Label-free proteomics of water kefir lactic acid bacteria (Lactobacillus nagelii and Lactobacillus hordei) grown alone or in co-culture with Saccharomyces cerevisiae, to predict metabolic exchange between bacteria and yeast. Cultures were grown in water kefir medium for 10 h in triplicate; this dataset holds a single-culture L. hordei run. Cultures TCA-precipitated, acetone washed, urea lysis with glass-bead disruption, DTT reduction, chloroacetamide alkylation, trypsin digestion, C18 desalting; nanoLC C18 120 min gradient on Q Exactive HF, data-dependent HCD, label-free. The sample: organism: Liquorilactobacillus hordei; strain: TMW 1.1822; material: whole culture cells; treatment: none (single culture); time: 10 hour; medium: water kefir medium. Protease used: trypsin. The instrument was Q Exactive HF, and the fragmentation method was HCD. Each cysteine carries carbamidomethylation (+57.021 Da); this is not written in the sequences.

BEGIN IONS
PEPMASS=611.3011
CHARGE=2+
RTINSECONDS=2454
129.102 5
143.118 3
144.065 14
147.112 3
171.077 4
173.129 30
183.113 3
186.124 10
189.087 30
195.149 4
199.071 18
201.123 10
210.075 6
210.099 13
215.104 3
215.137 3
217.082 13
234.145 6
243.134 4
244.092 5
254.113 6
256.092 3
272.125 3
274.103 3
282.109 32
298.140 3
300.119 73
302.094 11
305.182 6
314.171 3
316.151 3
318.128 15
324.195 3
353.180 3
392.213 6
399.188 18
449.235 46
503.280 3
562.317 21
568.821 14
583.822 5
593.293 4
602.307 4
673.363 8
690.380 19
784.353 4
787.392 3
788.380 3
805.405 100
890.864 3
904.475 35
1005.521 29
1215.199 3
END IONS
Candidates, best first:
1. DTTVDQLGSASK - 0.99
Modified residues: none | Formula: C49H84N14O22 | Matched intensity: 74% | Bonds covered: 10 of 11 | From protein: Chaperonin GroEL (groEL, A0A3Q8CLF6) | Residues: 309-320 | Organism: Liquorilactobacillus hordei
Fragment matches: y1-H2O = 129.10, y1 = 147.11, int TV-CO = 173.13, int TV-H2O = 183.11, a2 = 189.09, b2-H2O = 199.07, int TV = 201.12, int VD = 215.10, b2 = 217.08, y2 = 234.15, int DQ = 244.09, int TVD-H2O = 298.14, b3-H2O = 300.12, y3 = 305.18, int TVD = 316.15, b3 = 318.13, y4 = 392.21, b4-H2O = 399.19, y5 = 449.24, y6 = 562.32, y7 = 690.38, y8-H2O = 787.39, y8-NH3 = 788.38, y8 = 805.41, y9 = 904.48, y10 = 1005.52